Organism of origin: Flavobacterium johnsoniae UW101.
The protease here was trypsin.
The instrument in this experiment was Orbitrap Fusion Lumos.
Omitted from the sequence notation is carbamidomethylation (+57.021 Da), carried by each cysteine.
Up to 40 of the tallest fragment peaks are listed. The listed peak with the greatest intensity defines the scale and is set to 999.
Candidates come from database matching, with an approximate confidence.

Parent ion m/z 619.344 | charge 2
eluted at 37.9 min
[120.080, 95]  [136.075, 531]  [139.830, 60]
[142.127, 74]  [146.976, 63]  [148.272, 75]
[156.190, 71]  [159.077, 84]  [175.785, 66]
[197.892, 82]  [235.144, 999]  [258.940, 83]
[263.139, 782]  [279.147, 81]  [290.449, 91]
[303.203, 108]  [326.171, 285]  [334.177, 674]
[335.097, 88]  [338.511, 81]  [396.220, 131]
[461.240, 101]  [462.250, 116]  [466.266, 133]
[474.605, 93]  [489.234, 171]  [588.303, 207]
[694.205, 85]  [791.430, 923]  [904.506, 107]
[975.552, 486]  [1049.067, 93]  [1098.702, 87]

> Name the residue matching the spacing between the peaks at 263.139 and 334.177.
Observed 71.038, residue mass 71.037, matched to alanine (A).

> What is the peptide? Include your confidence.
YVAIPIDYVGK (0.99)

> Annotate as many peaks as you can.
136.08 immonium Y, 235.14 a2, 263.14 b2, 303.20 y3, 326.17 internal PID, 334.18 b3, 396.22 y7++, 466.27 y4, 489.23 internal PIDY, 588.30 internal PIDYV, 791.43 y7, 904.51 y8, 975.55 y9

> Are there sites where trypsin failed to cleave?
There are none.

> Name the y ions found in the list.
y3, y4, y7, y8 and y9.

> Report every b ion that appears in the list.
b2 and b3.

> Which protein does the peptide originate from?
Uncharacterized protein (Fjoh_0601, A5FMD1), residues 1014 to 1024.